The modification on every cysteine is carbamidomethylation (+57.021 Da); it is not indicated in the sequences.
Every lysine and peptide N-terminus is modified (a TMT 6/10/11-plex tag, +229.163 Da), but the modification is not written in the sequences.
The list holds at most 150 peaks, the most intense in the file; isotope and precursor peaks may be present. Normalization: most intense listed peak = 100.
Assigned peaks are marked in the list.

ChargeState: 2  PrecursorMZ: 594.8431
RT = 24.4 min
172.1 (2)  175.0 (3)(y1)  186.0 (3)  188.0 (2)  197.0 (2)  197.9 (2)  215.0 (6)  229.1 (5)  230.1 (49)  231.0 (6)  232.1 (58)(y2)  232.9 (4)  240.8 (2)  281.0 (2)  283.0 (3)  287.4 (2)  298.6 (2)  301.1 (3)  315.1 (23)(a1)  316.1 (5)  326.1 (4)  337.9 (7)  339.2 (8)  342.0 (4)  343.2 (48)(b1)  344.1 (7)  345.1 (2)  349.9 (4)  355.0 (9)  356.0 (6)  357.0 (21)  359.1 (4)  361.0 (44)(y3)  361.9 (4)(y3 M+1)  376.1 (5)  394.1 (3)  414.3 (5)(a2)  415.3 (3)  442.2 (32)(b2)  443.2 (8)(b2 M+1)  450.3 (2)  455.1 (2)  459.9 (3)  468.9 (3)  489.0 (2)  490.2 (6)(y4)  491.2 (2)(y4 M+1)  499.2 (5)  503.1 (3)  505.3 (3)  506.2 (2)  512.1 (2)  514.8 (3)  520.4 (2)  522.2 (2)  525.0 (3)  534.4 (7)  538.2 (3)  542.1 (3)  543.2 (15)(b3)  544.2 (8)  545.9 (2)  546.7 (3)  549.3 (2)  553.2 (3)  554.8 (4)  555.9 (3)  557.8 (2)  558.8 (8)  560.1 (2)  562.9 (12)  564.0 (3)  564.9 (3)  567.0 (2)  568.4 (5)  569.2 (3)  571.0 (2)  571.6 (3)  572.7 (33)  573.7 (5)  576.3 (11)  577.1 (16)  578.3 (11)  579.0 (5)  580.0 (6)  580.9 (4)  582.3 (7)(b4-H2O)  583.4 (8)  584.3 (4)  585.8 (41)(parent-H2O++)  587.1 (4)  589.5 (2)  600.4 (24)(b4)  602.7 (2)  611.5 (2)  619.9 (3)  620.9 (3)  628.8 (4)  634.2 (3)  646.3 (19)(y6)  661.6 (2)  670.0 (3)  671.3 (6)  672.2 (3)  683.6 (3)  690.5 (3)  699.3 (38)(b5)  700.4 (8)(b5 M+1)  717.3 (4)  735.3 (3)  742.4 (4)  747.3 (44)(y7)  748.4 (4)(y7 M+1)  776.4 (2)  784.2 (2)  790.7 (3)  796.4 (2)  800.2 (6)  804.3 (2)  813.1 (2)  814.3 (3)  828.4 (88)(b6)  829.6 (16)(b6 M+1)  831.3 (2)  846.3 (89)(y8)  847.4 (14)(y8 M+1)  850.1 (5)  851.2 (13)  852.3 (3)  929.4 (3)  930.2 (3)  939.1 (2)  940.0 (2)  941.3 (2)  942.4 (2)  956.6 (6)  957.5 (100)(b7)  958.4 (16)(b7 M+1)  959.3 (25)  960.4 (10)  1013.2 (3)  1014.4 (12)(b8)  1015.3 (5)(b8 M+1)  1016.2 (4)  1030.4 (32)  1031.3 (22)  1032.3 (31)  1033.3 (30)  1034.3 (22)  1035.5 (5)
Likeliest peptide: IVTGVEEGR
Confidence: firm, 99%
Modified residues: only the fixed ones
Calculated monoisotopic mass: 1187.6713 Da
Precursor mass error: +0.3 ppm
Explained intensity: 52%
Bonds covered: 8 of 8
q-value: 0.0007
Termini: one end was not made by the enzyme
Residues the ladder does not order: none

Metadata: organism=Homo sapiens. Sample conditions: material: cells (streptavidin-enriched proximity-labeled proteins); genotype: doxycycline-inducible AT1R-APEX overexpression; extract: biotin-streptavidin enrichment; method: TMT multiplexed labeling, Orbitrap. The digestion used trypsin. Frag. method: CID. Fragment tolerance: 0.5 m/z.